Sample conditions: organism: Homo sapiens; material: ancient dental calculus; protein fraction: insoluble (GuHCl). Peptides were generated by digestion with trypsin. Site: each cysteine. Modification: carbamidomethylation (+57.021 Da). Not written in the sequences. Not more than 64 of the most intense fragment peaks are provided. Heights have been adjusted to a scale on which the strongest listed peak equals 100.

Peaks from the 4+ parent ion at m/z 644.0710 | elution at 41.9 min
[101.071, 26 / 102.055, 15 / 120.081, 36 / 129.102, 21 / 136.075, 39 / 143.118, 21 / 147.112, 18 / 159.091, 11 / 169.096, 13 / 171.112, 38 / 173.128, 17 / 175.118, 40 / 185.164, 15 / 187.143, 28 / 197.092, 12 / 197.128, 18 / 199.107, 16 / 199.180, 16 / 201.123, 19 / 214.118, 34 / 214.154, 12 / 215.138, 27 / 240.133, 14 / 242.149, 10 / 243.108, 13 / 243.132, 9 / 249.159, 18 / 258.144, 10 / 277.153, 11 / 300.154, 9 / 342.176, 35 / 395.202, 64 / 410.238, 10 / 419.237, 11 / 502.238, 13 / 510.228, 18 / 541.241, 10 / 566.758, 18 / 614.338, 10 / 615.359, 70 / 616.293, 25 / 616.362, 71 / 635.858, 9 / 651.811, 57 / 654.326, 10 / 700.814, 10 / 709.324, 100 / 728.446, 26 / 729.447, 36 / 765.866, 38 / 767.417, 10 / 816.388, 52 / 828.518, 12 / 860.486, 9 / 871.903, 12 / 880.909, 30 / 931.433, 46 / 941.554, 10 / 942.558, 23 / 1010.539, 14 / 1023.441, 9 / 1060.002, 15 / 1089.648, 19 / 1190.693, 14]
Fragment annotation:
mz,ion
175.118,y(1) +R
395.202,y(3) +GY
510.228,y(4) +N(deam)
502.238,y(8)(2+)
566.758,y(9)(2+) +E
616.293,y(10)(2+) +V
651.811,y(11)(2+) +A
709.324,y(12)(2+) +D
765.866,y(13)(2+) +L
816.388,y(14)(2+) +T
880.909,y(15)(2+) +E
931.433,y(16)(2+) +T
1060.002,y(19)(2+) +GSL
214.118,b(2) +VN
342.176,b(3) +Q
700.814,y(12)-17(2+)
871.903,y(15)-18(2+)
197.092,b(2)-17
143.118,internal IG-28
171.112,internal IG
173.128,internal SL-28
187.143,internal LT-28
197.128,internal LT-18
201.123,internal SL
214.154,internal QI-28
215.138,internal LT
240.133,internal IGS-18
242.149,internal QI
243.108,internal NQ
258.144,internal IGS
300.154,internal LDA
101.071,imm. Q
102.055,imm. E
136.075,imm. Y
Rank 1: VNQIGSLTETLDAVEEAHRN(deam)GYR (98%)
PTMs: deamidation on N20
Formula: C108H173N33O40
Precursor mass error: +1.2 ppm
Cleavages seen: 15 of 22
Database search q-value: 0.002
Order not shown by the fragments: V1-N2, G5-L7, E16-R19, G21-Y22